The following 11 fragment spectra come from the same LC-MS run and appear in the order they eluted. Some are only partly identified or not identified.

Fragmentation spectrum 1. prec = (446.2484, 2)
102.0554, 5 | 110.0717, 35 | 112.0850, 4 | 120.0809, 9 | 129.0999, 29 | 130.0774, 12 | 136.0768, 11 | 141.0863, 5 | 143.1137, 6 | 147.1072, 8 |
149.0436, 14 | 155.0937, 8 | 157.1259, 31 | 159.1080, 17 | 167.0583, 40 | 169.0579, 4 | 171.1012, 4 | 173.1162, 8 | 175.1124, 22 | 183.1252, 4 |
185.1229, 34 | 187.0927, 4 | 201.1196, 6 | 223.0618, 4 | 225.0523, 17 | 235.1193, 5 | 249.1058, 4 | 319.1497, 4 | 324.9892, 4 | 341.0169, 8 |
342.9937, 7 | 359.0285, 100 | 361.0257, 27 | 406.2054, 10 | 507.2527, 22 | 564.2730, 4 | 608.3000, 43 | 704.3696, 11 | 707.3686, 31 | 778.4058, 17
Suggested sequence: LAVTTSGSR [strong, 95%]
Chemical formula: C36H66N12O14
Calculated mass: 890.4821 Da
Mass error: +0.1 ppm
Intensity explained: 19%
Backbone bonds with an ion: 5 of 8
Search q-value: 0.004
Protein match: Prothrombin (F2, P00735)
Taxon: Bos taurus
Peak identities: y(6) = 608.3000, y(7) = 707.3686, y(5) = 507.2527, y(8) = 778.4058, y(4) = 406.2054

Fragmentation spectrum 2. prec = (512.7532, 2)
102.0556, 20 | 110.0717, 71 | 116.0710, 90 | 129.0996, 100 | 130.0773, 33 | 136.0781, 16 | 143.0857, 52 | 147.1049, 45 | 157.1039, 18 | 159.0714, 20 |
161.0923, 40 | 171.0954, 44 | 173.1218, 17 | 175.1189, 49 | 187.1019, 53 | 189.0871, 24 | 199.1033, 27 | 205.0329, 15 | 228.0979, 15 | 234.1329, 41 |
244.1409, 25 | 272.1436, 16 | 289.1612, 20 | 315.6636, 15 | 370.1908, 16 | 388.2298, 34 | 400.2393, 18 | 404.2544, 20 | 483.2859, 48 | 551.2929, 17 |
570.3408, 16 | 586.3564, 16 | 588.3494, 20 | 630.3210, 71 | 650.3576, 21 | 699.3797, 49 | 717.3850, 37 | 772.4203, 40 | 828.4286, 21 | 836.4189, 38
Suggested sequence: STGEVM(+15.99)GISK [moderate, 80%]
Peak identities: a(2) = 161.0923, y(8)-CH4SO = 772.4203, y(8) = 836.4189, b(2) = 189.0871, y(6) = 650.3576, immonium E = 102.0556, y(4) = 404.2544, y(5) = 551.2929, y(6)-CH4SO = 586.3564, b(3)-H2O = 228.0979

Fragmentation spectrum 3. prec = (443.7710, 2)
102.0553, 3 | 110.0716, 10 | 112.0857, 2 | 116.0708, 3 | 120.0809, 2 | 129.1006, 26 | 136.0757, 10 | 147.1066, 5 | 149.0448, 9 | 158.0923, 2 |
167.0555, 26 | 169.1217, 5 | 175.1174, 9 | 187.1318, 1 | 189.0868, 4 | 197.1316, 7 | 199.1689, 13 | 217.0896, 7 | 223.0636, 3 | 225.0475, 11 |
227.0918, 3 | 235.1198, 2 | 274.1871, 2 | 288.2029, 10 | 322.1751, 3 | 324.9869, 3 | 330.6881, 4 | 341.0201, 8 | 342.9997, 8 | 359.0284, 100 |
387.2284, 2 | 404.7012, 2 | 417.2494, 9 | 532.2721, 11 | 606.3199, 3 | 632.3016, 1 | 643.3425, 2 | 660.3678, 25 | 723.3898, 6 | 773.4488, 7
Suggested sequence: IIKDEIR [very strong, 98%]
Chemical formula: C39H71N11O12
Calculated mass: 885.5284 Da
Mass error: -1.0 ppm
Intensity explained: 24%
Backbone bonds with an ion: 6 of 6
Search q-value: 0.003
Protein match: Dihydroxy-acid dehydratase (ilvD, A8FJH6)
Taxon: Campylobacter jejuni
Peak identities: y(5) = 660.3678, y(4) = 532.2721, y(2) = 288.2029, y(1) = 175.1174, y(3) = 417.2494, y(6) = 773.4488, y(5)^2 = 330.6881, y(5)-NH3^2 = 322.1751, immonium E = 102.0553, y(1)-NH3 = 158.0923, immonium R-NH3 = 112.0857, y(5)-NH3 = 643.3425, y(6)^2 = 387.2284

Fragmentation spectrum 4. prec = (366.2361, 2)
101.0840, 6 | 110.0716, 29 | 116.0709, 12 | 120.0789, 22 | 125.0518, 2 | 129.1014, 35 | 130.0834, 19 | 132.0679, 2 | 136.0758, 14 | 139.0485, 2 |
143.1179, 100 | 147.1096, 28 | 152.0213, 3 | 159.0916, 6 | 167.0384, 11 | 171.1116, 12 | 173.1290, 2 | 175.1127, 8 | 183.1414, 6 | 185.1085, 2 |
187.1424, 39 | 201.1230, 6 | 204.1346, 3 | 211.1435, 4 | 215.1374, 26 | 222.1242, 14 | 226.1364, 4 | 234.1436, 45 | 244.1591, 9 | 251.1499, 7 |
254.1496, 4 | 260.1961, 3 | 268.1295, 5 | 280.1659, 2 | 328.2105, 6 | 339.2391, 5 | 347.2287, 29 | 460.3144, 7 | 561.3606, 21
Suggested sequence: GITILSK [moderate, 70%]
Peak identities: a(2) = 143.1179, y(2) = 234.1436, y(1)-H2O = 129.1014, y(3) = 347.2287, y(5) = 561.3606, b(2) = 171.1116, y(4) = 460.3144, b(3)-H2O = 254.1496

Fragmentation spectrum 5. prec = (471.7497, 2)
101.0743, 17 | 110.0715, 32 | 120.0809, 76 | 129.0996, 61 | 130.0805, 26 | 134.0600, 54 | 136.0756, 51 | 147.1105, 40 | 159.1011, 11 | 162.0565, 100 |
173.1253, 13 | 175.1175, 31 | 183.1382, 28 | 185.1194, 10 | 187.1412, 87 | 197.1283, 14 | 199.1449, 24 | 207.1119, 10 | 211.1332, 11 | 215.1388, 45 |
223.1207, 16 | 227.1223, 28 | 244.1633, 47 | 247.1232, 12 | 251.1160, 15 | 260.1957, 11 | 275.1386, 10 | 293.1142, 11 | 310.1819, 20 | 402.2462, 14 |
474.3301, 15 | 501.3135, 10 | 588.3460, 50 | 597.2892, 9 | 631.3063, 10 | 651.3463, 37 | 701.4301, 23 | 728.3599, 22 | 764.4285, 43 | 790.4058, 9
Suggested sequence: not identified

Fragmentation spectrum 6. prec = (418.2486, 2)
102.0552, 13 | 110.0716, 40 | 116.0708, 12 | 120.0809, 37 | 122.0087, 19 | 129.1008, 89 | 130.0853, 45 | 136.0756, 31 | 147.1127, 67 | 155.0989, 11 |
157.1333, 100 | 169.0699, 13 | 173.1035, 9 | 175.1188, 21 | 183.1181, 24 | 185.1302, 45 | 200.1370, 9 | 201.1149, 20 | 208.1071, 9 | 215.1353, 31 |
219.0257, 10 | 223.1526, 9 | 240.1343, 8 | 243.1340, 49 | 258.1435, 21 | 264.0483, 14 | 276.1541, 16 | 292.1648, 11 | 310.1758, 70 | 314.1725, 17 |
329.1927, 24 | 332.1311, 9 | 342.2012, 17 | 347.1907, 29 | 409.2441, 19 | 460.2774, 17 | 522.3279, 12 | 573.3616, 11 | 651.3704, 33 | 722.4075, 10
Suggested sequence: ALELVYK [strong, 90%]
Chemical formula: C40H66N8O11
Calculated mass: 834.4851 Da
Mass error: -2.9 ppm
Intensity explained: 59%
Backbone bonds with an ion: 5 of 6
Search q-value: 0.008
Peak identities: a(2) = 157.1333, y(1)-H2O = 129.1008, y(2) = 310.1758, y(1) = 147.1127, internal LE = 243.1340, b(2) = 185.1302, y(1)-NH3 = 130.0853, y(5) = 651.3704, immonium Y = 136.0756, y(3) = 409.2441, b(3) = 314.1725, internal ELV = 342.2012, immonium E = 102.0552, y(4) = 522.3279, y(2)-H2O = 292.1648

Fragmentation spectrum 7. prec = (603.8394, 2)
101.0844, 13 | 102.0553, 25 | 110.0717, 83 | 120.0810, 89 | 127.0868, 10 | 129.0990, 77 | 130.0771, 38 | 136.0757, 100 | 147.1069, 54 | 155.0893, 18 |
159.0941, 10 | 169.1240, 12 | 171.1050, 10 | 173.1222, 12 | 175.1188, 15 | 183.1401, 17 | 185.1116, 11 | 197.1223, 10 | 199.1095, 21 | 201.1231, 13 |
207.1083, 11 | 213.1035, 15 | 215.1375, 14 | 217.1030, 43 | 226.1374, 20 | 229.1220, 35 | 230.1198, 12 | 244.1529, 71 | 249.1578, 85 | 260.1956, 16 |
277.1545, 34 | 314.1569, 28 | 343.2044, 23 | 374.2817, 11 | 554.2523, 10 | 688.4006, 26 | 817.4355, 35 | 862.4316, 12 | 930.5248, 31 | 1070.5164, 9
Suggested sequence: LYIESGANIVK [moderate, 70%]
Peak identities: immonium Y = 136.0757, a(2) = 249.1578, y(8) = 817.4355, b(2) = 277.1545, y(9) = 930.5248, y(7) = 688.4006, immonium E = 102.0553

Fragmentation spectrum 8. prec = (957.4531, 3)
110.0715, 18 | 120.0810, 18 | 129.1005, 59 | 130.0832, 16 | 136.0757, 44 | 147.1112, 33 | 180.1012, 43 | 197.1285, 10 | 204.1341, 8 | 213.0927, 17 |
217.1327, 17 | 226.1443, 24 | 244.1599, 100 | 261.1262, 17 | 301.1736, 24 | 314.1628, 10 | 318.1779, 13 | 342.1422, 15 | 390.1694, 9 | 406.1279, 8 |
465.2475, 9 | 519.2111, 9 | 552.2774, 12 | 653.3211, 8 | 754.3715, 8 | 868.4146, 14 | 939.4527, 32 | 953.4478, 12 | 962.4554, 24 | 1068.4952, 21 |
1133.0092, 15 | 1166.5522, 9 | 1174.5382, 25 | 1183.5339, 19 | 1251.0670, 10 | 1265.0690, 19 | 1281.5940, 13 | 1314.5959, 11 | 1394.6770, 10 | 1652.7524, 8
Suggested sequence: M(+15.99)LQADINRLM(+15.99)EELDNIANTTSFNGK [strong, 90%]
Chemical formula: C119H196N34O44S2
Calculated mass: 2869.3586 Da
Mass error: -7.4 ppm
Intensity explained: 38%
Backbone bonds with an ion: 13 of 24
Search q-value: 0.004
Protein match: Flagellin B (flaB, P22252)
Taxon: Campylobacter jejuni
Peak identities: y(1)-H2O = 129.1005, y(1) = 147.1112, y(9) = 939.4527, immonium F = 120.0810, b(2) = 261.1262, y(8) = 868.4146, y(3) = 318.1779, y(12) = 1281.5940, y(5) = 552.2774, y(13) = 1394.6770, b(2)-CH4SO = 197.1285, internal LM(+15.99)EE = 519.2111, y(4) = 465.2475, internal LM(+15.99)E = 390.1694, y(7) = 754.3715, y(15) = 1652.7524, y(2) = 204.1341, internal M(+15.99)EE = 406.1279, y(6) = 653.3211

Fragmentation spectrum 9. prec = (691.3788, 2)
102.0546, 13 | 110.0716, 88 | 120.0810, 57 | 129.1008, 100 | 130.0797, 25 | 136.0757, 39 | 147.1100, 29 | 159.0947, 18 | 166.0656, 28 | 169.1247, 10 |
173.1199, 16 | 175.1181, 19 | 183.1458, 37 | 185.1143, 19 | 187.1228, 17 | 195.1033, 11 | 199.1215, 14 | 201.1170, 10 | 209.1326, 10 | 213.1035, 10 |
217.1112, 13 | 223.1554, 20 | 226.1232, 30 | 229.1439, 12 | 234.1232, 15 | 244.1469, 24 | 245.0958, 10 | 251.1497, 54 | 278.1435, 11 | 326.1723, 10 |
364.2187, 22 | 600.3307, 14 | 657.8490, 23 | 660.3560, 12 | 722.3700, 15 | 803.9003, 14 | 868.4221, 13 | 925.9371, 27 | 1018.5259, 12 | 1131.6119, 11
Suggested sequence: IHILNIMEEAAK [weak, 60%]
Peak identities: y(1)-H2O = 129.1008, immonium H = 110.0716, b(2) = 251.1497, y(1) = 147.1100, a(2) = 223.1554, immonium E = 102.0546, y(9) = 1018.5259, y(10) = 1131.6119

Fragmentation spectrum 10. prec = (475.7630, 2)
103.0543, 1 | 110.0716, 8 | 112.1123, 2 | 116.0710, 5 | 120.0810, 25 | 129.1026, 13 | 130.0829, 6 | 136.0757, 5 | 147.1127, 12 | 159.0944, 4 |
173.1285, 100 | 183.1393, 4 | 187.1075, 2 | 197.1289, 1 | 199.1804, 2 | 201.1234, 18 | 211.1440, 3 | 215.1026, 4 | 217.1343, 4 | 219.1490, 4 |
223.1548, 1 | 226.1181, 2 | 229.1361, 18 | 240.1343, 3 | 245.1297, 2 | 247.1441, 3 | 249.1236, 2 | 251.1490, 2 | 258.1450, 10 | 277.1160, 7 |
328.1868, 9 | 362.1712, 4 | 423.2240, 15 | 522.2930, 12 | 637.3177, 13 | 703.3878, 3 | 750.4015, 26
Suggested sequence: SLLDVFEK [strong, 90%]
Chemical formula: C44H71N9O14
Calculated mass: 949.5120 Da
Mass error: -0.6 ppm
Intensity explained: 79%
Backbone bonds with an ion: 5 of 7
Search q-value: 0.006
Protein match: Bacterial non-heme ferritin (ftn, Q46106)
Taxon: Campylobacter jejuni
Peak identities: a(2) = 173.1285, y(6) = 750.4015, immonium F = 120.0810, b(2) = 201.1234, y(3) = 423.2240, y(1)-H2O = 129.1026, y(5) = 637.3177, y(1) = 147.1127, y(4) = 522.2930, y(2)-H2O = 258.1450, internal LDV = 328.1868, internal FE = 277.1160, internal DVF = 362.1712, internal DV = 215.1026, internal VF-CO = 219.1490, internal VF = 247.1441, internal DV-CO = 187.1075, internal FE-CO = 249.1236

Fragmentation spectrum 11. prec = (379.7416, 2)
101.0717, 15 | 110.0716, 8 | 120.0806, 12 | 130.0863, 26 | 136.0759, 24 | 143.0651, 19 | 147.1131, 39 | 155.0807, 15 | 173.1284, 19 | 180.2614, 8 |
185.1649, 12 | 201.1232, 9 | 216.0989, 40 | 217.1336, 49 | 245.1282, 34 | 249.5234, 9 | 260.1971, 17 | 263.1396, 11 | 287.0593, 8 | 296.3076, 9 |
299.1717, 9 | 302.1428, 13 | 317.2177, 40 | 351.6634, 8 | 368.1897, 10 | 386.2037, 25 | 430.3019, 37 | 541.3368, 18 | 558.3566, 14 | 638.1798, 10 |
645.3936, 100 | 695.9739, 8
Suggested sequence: LSQIGLK [very strong, 98%]
Chemical formula: C34H63N9O10
Calculated mass: 757.4698 Da
Mass error: -1.5 ppm
Intensity explained: 60%
Backbone bonds with an ion: 6 of 6
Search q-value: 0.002
Peak identities: y(6) = 645.3936, y(3) = 317.2177, internal SQ = 216.0989, y(1) = 147.1131, y(4) = 430.3019, y(1)-NH3 = 130.0863, internal SQIG = 386.2037, a(2) = 173.1284, y(5)-NH3 = 541.3368, y(2) = 260.1971, immonium Q = 101.0717, y(5) = 558.3566, internal QIG = 299.1717, b(2) = 201.1232

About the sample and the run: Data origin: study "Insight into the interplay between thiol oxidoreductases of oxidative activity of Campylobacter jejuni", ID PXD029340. Origin (species): Campylobacter jejuni subsp. jejuni 81116. Sample details: strain: 81116; genome: CP000814; material: cells; extract: periplasmic proteins (osmotic shock, TCA precipitation); medium: BHI with 5% fetal bovine serum; time: 16-18 h; setting: microaerobic, 37 °C. Cleavage enzyme: trypsin. The mass spectrometer was Q Exactive.